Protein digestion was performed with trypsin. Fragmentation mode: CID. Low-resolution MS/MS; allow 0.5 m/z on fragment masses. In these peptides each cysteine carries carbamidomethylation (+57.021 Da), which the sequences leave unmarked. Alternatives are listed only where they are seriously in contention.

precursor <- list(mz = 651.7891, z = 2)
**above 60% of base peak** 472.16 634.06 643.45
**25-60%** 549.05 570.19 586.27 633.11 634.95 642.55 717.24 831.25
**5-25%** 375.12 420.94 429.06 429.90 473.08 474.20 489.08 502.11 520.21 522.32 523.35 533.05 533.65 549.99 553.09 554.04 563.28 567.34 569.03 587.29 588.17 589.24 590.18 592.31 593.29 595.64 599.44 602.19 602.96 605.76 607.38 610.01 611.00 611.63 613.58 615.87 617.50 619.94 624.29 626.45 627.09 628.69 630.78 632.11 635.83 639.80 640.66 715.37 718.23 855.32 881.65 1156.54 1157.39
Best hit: (-17.03)-QQYNAENPNNK
Estimated confidence: strong
Mods: cyclisation to pyroglutamate on the N-terminus
Precursor mass error: +0.0 ppm
Share of listed intensity explained: 28%
Bond coverage: 4 of 10
Precursor neutral mass: 1301.564 Da
Order not shown by the fragments: Q1-A5, P8-N10
Ions assigned: 472.16 (y(4)), 473.08 (y(4) isotope), 489.08 (a(4)), 570.19 (b(5)-H2O), 586.27 (y(5)), 587.29 (y(5) isotope), 588.17 (b(5)), 715.37 (y(6)), 717.24 (b(6)), 718.23 (b(6) isotope), 831.25 (b(7)), 1156.54 (b(10)), 1157.39 (b(10) isotope)